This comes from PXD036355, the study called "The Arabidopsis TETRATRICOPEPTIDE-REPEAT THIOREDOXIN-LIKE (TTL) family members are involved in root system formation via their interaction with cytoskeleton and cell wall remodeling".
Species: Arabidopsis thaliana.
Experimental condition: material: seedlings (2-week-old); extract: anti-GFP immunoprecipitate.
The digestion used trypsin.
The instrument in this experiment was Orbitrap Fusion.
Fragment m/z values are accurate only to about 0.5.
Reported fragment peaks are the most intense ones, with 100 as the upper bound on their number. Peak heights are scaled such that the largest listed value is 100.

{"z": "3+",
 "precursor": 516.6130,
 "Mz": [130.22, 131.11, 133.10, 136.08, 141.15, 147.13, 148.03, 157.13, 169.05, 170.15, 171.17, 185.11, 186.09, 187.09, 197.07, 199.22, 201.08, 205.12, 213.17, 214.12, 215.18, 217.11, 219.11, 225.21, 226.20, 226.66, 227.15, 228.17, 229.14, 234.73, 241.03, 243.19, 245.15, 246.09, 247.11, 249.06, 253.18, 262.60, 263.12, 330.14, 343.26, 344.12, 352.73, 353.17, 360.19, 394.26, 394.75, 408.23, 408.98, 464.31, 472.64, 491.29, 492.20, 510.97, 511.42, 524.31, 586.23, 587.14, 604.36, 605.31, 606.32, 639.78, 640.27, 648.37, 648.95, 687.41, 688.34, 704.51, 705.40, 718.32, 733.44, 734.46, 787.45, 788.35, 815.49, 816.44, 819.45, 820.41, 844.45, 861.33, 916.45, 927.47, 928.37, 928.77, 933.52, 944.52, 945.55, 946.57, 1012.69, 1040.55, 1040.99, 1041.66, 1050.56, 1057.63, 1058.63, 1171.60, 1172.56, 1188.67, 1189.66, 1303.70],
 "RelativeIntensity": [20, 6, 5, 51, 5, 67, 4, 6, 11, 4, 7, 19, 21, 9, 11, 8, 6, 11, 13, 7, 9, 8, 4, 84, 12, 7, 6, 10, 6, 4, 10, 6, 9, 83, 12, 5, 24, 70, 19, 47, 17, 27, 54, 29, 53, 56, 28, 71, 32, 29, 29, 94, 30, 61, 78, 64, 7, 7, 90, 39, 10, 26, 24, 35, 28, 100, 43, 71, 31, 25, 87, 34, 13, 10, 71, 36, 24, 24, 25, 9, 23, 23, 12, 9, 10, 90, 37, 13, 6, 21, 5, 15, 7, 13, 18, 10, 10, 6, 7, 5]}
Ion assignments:
| m/z | ion |
|---|---|
| 147.13 | y1 |
| 246.09 | y2 |
| 360.19 | y3 |
| 491.29 | y4 |
| 604.36 | y5 |
| 733.44 | y6 |
| 861.33 | y7 |
| 648.37 | y10²⁺ |
| 253.18 | b2 |
| 205.12 | b3²⁺ |
| 524.31 | b4 |
| 262.60 | b4²⁺ |
| 687.41 | b5 |
| 344.12 | b5²⁺ |
| 815.49 | b6 |
| 408.23 | b6²⁺ |
| 944.52 | b7 |
| 472.64 | b7²⁺ |
| 1057.63 | b8 |
| 1188.67 | b9 |
| 228.17 | y2-H2O |
| 343.26 | y3-NH3 |
| 844.45 | y7-NH3 |
| 927.47 | b7-NH3 |
| 1040.55 | b8-NH3 |
| 1171.60 | b9-NH3 |
| 225.21 | a2 |
| 510.97 | precursor-H2O³⁺ |
| 136.08 | imm. Y |
| 492.20 | y4 M+1 |
| 605.31 | y5 M+1 |
| 688.34 | b5 M+1 |
| 734.46 | y6 M+1 |
| 816.44 | b6 M+1 |
| 928.37 | b7-NH3 M+1 |
| 945.55 | b7 M+1 |
Proposed peptide: (+26.02)-LLRDYQELMNVK (prob. 80%)
Observed mass: 1546.817 Da